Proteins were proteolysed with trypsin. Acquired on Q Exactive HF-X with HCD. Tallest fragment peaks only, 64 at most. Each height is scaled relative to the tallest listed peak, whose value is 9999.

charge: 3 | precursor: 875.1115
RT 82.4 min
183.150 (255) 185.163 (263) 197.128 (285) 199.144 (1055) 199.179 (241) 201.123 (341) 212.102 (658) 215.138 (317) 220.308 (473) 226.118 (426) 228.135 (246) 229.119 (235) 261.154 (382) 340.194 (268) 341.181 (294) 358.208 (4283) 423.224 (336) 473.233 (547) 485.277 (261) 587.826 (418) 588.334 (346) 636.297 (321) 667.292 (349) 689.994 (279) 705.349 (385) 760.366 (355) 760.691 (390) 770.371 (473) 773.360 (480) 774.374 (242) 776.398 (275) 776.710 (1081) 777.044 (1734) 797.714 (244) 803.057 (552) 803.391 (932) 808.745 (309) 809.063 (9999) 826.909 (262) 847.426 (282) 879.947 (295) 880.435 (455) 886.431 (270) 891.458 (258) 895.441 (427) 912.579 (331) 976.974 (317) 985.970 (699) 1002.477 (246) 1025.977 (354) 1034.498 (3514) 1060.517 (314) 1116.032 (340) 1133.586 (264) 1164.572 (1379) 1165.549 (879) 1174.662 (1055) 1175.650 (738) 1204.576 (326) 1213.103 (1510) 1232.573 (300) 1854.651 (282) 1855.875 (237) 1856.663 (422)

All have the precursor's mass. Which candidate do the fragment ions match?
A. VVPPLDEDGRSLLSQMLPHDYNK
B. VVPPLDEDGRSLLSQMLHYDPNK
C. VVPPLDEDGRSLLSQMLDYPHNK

It's B: VVPPLDEDGRSLLSQMLHYDPNK.

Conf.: confident
Peak assignments: 261.154 y2 | 358.208 y3 | 473.233 y4 | 636.297 y5 | 773.360 y6 | 886.431 y7 | 1232.573 y10 | 879.947 y15^2 | 1116.032 y19^2 | 1164.572 y20^2 | 776.710 y20^3 | 1213.103 y21^2 | 809.063 y21^3 | 199.144 b2 | 340.194 y3-H2O | 341.181 y3-NH3 | 1855.875 y16-H2O | 1204.576 y21-NH3^2 | 847.426 b8-H2O | 423.224 int(PPLD) | 667.292 int(PPLDED) | 777.044 y20^3 iso1